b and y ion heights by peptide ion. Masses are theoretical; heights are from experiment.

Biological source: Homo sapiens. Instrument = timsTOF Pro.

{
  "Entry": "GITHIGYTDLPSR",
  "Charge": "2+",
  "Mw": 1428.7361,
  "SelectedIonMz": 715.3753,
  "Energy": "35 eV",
  "mzs": [359.204, 409.219, 472.288, 522.303, 579.325, 587.315, 688.362, 742.388, 851.426, 908.447, 958.463, 1021.531, 1158.590, 1259.638],
  "intensities": [369, 882, 459, 801, 306, 180, 612, 243, 477, 711, 189, 999, 180, 198],
  "label": ["y3", "b4", "y4", "b5", "b6", "y5", "y6", "b7", "y7", "y8", "b9", "y9", "y10", "y11"]
}

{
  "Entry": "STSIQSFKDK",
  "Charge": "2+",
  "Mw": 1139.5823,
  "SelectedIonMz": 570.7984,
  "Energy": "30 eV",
  "mzs": [276.119, 389.203, 390.235, 517.262, 537.303, 604.294, 624.335, 752.394, 865.478, 952.510, 994.484],
  "intensities": [541, 221, 275, 99, 602, 252, 793, 961, 76, 999, 328],
  "label": ["b3", "b4", "y3", "b5", "y4", "b6", "y5", "y6", "y7", "y8", "b9"]
}

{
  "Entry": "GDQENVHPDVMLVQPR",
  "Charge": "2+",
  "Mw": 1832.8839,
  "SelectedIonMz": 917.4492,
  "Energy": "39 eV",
  "mzs": [400.230, 643.268, 743.423, 780.327, 1054.571, 1091.475, 1191.630, 1222.516],
  "intensities": [362, 840, 999, 521, 709, 652, 290, 622],
  "label": ["y3", "b6", "y6", "b7", "y9", "b10", "y10", "b11"]
}

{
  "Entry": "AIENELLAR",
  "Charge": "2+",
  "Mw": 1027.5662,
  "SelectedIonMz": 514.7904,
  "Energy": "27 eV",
  "mzs": [359.240, 472.324, 601.367, 670.341, 715.410, 844.452],
  "intensities": [999, 582, 253, 797, 974, 734],
  "label": ["y3", "y4", "y5", "b6", "y6", "y7"]
}

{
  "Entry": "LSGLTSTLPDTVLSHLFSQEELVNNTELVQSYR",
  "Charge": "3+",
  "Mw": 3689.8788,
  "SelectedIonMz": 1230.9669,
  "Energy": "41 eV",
  "mzs": [425.214, 472.277, 553.273, 559.309, 660.356, 718.381, 773.440, 894.468, 1109.559, 1185.115, 1291.671, 1322.670, 1459.730],
  "intensities": [780, 687, 890, 905, 905, 999, 140, 640, 734, 390, 546, 952, 515],
  "label": ["y3", "b5", "y4", "b6", "b7", "y12^2+", "b8", "y7", "y9", "b22^2+", "b24^2+", "y11", "y25^2+"]
}

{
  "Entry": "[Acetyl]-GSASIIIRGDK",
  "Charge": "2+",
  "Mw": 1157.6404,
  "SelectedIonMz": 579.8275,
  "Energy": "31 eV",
  "mzs": [345.140, 475.262, 571.309, 588.346, 701.430, 814.515],
  "intensities": [999, 377, 524, 982, 655, 573],
  "label": ["b4", "y4", "b6", "y5", "y6", "y7"]
}

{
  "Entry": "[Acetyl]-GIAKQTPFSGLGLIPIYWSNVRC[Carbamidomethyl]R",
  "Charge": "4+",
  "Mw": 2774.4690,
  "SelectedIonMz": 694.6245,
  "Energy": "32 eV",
  "mzs": [443.245, 732.382, 788.924, 817.435, 873.977, 972.515, 1029.536, 1093.586, 1576.842],
  "intensities": [999, 784, 734, 771, 329, 114, 734, 734, 519],
  "label": ["b8^2+", "y11^2+", "y12^2+", "y13^2+", "y14^2+", "b9", "b10", "b20^2+", "y12"]
}

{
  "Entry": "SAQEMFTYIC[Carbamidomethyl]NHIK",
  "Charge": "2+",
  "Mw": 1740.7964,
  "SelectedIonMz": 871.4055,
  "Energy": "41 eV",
  "mzs": [287.135, 397.256, 416.178, 511.299, 547.218, 671.329, 694.286, 784.413, 947.477, 1048.524, 1195.593, 1326.633, 1455.676, 1482.614],
  "intensities": [999, 145, 782, 507, 304, 507, 130, 405, 304, 507, 275, 521, 145, 130],
  "label": ["b3", "y3", "b4", "y4", "b5", "y5", "b6", "y6", "y7", "y8", "y9", "y10", "y11", "b12"]
}

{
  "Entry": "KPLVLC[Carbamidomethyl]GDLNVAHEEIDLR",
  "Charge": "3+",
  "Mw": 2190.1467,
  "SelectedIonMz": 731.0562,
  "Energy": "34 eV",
  "mzs": [288.203, 339.239, 438.307, 456.233, 491.751, 498.781, 516.314, 541.285, 551.392, 555.802, 598.307, 605.337, 640.855, 645.357, 654.849, 709.385, 711.422, 712.362, 740.873, 768.444, 773.906, 774.399, 820.888, 838.427, 877.431, 883.471, 894.969, 911.458, 926.965, 952.483, 982.495, 983.507, 996.555, 1009.025, 1032.033, 1081.564, 1110.598, 1195.607, 1209.666, 1280.703, 1417.762],
  "intensities": [999, 426, 169, 441, 397, 558, 448, 397, 316, 250, 573, 382, 375, 338, 654, 301, 73, 66, 529, 294, 514, 323, 404, 521, 154, 573, 360, 470, 272, 397, 191, 507, 228, 279, 360, 66, 463, 353, 132, 235, 257],
  "label": ["y2", "b3", "b4", "y7^2+", "y8^2+", "b9^2+", "y4", "y9^2+", "b5", "b10^2+", "y10^2+", "b11^2+", "b12^2+", "y5", "y11^2+", "b13^2+", "b6", "y12^2+", "y13^2+", "b7", "b14^2+", "y6", "y14^2+", "b15^2+", "y15^2+", "b8", "b16^2+", "y7", "y16^2+", "b17^2+", "y8", "y17^2+", "b9", "b18^2+", "y18^2+", "y9", "b10", "y10", "b11", "b12", "b13"]
}

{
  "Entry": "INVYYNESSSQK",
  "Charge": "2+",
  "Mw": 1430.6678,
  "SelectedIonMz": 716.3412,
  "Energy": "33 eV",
  "mzs": [228.134, 275.171, 327.203, 362.203, 449.235, 490.266, 536.267, 653.329, 665.310, 767.372, 779.353, 896.415, 942.416, 983.447, 1070.479, 1105.480, 1204.548, 1285.570, 1318.591],
  "intensities": [604, 135, 831, 256, 359, 380, 366, 260, 249, 143, 816, 150, 772, 66, 230, 999, 717, 40, 172],
  "label": ["b2", "y2", "b3", "y3", "y4", "b4", "y5", "b5", "y6", "b6", "y7", "b7", "y8", "b8", "b9", "y9", "y10", "b11", "y11"]
}